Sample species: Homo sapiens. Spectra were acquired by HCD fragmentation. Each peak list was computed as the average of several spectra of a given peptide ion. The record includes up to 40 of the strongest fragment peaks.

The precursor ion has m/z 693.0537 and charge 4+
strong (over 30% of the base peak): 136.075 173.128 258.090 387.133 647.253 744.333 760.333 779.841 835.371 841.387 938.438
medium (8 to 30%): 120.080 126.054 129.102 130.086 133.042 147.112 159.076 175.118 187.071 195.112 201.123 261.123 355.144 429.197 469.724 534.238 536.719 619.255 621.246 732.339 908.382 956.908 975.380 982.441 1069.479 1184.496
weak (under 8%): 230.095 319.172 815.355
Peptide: C(+57.02)PEPYLPPPC(+57.02)PPEHC(+57.02)PPPPC(+57.02)QDK
P(correct): 0.99
Other possibilities: none in contention
Theoretical neutral mass: 2768.1855 Da; Intensity explained: 74%; Cleavages seen: 11 of 22; Protein: Small proline-rich protein 2G (SPRR2G, Q9BYE4); Protein's organism: Homo sapiens
Identified fragments: y1-H2O = 129.102, y1-NH3 = 130.086, a1 = 133.042, Imm-Y = 136.075, y1 = 147.112, PP internal = 195.112, a2 = 230.095, b2 = 258.090, PY internal = 261.123, PPC(+57.02) internal = 355.144, b3 = 387.133, y8++ = 469.724, a5 = 619.255, PPEHC(+57.02) internal = 621.246, b5 = 647.253, a6 = 732.339, y6 = 744.333, b6 = 760.333, y13++ = 779.841, y7 = 841.387, y15++ = 908.382, y8 = 938.438, y16++ = 956.908